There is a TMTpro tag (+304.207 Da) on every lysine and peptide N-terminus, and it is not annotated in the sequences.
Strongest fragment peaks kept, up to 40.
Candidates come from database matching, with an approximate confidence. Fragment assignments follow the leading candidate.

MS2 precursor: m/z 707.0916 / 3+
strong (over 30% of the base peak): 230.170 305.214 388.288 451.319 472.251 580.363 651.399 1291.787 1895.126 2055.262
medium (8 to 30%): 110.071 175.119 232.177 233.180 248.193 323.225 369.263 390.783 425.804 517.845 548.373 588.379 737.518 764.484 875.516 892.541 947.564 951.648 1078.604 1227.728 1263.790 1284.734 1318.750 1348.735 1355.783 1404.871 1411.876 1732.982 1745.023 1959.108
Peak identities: 451.319 is y1+ | 651.399 is y3+ | 305.214 is tag ion | 1291.787 is b6-CH4SO+ | 580.363 is y2+ | 764.484 is y4+ | 1355.783 is b6+ | 737.518 is b1+ | 951.648 is b3+ | 1227.728 is b5+ | 892.541 is y5+ | 1404.871 is b7-CH4SO+ | 875.516 is y5-NH3+ | 369.263 is b1++ | 425.804 is b2++ | 1318.750 is y9-CH4SO+
Candidate sequences:
* KLTM[+15.9949]EQIAEK | 99%
Molecular formula: C75[13C]21H166N16[15N]6O27S
Intensity explained: 46%
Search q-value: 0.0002
From protein: DNA-directed RNA polymerase II subunit RPB1 (Polr2a, P08775)
Location: 1225-1234
Organism: Mus musculus
Measured neutral mass: 2118.253 Da

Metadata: Organism of origin: Mus musculus. Conditions of this sample: strain: C57BL/6J; genotype: wild type; mixed in run: ages 6, 15, 24 and 30 months. Digestion enzyme: trypsin. The data come from Orbitrap Fusion Lumos.